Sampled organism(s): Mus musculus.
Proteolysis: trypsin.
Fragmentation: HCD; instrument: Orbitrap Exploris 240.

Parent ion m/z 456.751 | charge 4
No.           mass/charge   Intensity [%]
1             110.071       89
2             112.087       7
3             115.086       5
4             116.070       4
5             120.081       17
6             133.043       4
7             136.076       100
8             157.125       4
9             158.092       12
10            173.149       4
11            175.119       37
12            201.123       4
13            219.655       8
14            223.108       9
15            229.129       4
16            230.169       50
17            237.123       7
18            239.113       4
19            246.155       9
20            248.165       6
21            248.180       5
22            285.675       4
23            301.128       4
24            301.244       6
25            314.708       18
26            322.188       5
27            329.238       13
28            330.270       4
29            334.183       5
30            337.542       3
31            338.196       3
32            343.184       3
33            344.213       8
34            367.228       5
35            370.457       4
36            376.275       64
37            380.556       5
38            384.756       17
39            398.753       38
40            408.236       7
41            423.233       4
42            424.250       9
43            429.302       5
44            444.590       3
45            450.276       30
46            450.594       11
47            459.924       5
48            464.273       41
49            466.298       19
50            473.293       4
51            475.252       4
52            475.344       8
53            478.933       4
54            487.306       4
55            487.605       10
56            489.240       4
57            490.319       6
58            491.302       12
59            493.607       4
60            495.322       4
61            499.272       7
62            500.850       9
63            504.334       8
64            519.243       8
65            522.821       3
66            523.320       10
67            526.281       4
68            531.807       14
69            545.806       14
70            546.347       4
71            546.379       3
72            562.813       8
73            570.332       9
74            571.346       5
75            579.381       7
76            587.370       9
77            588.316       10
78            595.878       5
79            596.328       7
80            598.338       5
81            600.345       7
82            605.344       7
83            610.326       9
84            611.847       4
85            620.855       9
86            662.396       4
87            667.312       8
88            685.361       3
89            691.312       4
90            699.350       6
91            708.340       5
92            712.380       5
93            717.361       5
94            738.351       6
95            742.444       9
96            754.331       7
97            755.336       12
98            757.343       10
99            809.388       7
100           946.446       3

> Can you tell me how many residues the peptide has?
Number of residues: 11.

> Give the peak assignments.
ion	m/z
y1 +K[TMT6plex]	376.28
y2 +D	491.30
y2++	246.16
y3 +N	605.34
b3++ +RK[TMT6plex]N	314.71
b5++ +PA	398.75
b6++ +M	464.27
b7++ +Y	545.81
b8++ +E	610.33
y2-H2O	473.29
y3-NH3	588.32
y4-NH3	717.36
R-NH3 immonium	112.09
Y immonium	136.08
intact tag	230.17

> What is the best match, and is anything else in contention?
RK[TMT6plex]NPAMYENDK[TMT6plex] 99%